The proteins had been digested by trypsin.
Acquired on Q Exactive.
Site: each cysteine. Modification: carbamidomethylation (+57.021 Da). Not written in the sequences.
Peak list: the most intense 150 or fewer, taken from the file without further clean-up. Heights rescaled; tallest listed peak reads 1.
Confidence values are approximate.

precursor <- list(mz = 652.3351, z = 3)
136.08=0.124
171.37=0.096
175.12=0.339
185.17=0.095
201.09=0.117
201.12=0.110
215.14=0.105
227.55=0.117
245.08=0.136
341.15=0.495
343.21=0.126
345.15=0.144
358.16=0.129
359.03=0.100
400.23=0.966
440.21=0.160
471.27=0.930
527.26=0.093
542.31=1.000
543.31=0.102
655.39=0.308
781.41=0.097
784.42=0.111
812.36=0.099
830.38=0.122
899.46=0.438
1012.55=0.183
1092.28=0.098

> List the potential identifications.
- EGGFPGADVILDELAAGPAR 99%

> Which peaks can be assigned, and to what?
y1 175.12
int DE 245.08
int PGAD 341.15
y3 343.21
int LDE 358.16
y4 400.23
int PGADV 440.21
y5 471.27
y6 542.31
y6 M+1 543.31
y7 655.39
y8 784.42
b9-18 812.36
b9 830.38
y9 899.46
y10 1012.55

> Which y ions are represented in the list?
y1, y3, y4, y5, y6, y7, y8, y9 and y10.

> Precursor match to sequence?
The m/z should be 652.3338 in theory, so the error is +2.0 ppm.